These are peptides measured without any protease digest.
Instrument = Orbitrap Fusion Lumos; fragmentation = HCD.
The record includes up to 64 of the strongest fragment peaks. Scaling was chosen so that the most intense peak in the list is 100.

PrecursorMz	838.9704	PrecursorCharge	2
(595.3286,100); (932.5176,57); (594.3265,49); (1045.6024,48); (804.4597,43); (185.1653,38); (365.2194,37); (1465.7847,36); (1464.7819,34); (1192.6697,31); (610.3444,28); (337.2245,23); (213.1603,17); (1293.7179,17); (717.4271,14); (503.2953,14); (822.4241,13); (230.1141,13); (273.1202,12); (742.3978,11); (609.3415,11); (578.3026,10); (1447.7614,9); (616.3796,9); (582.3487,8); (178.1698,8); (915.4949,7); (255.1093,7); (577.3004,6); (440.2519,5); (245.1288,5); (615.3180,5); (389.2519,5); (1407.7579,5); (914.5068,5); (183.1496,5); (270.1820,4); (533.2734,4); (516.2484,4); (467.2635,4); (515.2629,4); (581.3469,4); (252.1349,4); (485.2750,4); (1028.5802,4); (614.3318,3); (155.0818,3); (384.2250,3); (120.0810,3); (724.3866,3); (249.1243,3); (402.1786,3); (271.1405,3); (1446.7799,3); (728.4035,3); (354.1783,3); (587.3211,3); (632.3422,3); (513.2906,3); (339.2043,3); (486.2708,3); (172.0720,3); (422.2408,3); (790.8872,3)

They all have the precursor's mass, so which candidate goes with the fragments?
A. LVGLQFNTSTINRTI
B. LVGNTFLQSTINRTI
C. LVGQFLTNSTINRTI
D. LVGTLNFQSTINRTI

B

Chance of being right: 99%
Marked peaks: y8 (932.5176), y9 (1045.6024), y7 (804.4597), a2 (185.1653), y13 iso1 (1465.7847), y13 (1464.7819), y10 (1192.6697), b2 (213.1603), y11 (1293.7179), y6 (717.4271), y4 (503.2953), GNT internal (273.1202), y13-NH3 (1447.7614), y5 (616.3796), y8-NH3 (915.4949), GNT-H2O internal (255.1093), b6-NH3 (615.3180), y3 (389.2519), y12 (1407.7579), y8-H2O (914.5068), b3 (270.1820), b5-H2O (467.2635), b5 (485.2750), y9-NH3 (1028.5802), b6-H2O (614.3318), b4 (384.2250), F immonium (120.0810), y13-NH3^2 (724.3866), TF internal (249.1243), VGN internal (271.1405), y13-H2O (1446.7799), b7-NH3 (728.4035), b6 (632.3422), y4-NH3 (486.2708), GN internal (172.0720)